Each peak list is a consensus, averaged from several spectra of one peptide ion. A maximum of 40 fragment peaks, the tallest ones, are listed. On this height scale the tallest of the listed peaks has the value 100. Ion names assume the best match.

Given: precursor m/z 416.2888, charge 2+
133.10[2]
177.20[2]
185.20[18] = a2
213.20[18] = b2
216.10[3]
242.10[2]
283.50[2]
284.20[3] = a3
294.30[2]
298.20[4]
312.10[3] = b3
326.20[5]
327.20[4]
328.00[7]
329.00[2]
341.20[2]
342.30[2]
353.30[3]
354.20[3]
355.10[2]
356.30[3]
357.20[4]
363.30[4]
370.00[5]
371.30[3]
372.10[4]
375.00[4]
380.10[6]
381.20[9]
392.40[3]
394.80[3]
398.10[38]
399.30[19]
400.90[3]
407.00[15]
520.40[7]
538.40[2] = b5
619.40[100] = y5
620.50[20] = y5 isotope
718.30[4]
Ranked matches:
1. LVVLLFK, 98%
PTMs: none; Chemical formula: C43H74N8O8; From protein: SAGA complex/NuA4 acetyltransferase complex subunit Tra1 (tra1, Q9HFE8); Location: 121-127

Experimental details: The sample originates from Schizosaccharomyces pombe. Fragmentation was done with CID. Fragments were measured at unit resolution, so match them within 0.5 m/z.